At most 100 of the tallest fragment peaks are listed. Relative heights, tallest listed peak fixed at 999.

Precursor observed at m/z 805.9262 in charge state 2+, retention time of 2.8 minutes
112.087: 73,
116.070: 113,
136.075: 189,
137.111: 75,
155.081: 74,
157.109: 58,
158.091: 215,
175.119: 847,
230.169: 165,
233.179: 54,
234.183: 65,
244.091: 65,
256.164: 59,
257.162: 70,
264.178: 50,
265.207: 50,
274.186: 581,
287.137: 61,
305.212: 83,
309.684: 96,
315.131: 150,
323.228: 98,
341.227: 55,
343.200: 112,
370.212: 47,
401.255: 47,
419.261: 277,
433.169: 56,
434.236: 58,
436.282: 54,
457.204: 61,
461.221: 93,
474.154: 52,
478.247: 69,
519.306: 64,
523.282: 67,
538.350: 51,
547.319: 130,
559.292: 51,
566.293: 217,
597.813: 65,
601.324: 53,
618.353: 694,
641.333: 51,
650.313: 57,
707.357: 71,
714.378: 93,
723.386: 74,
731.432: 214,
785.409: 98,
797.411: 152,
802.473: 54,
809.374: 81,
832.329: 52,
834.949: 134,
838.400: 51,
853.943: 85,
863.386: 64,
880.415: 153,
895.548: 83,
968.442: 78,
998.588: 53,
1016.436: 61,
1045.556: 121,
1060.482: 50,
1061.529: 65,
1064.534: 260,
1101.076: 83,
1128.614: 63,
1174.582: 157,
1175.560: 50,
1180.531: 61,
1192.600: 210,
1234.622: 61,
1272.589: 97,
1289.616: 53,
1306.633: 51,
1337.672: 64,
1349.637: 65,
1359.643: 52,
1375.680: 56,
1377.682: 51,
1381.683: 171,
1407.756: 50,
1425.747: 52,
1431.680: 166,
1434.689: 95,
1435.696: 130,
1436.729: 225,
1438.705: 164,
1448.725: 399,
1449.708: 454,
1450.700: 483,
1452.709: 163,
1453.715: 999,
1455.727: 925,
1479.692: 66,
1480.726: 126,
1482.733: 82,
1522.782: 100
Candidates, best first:
* (+304.21)-NQAIANEYEVR (99%)
Modified residues: a TMTpro tag on the N-terminus
Elemental formula: C63[13C]7H112N18[15N]2O23
Calculated mass: 1609.8385 Da
Mass error: -0.4 ppm
Matched intensity: 39%
Backbone bonds with an ion: 8 of 10
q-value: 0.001
Protein: Protein FAM98A (FAM98A, Q8NCA5)
Protein positions: 208-218
Organism: Homo sapiens
Termini: one end was not made by the enzyme
Order not fixed by the main ion series: N6-E7, Y8-E9
Fragment assignments: y1 at 175.119; b3 at 618.353; y2 at 274.186; b1 at 419.261; y9 at 1064.534; b10 at 1436.729; y4 at 566.293; y1-NH3 at 158.091; b4 at 731.432; y10 at 1192.600; imm Y at 136.075; y10-H2O at 1174.582; y7 at 880.415; prec-NH3++ at 797.411; int(ANE) at 315.131; b2 at 547.319; b7 at 1045.556; whole tag at 305.212; y6 at 809.374; imm R-NH3 at 112.087; y2-NH3 at 257.162; y7-NH3 at 863.386; b9 at 1337.672; int(AIA) at 256.164; y1-H2O at 157.109; b5 at 802.473; b3-NH3 at 601.324; y10-NH3 at 1175.560

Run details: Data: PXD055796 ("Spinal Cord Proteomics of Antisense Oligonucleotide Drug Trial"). The sample was prepared from Homo sapiens. Proteins were cut into peptides with trypsin. For these measurements the instrument was Orbitrap Astral and fragmentation was done by HCD.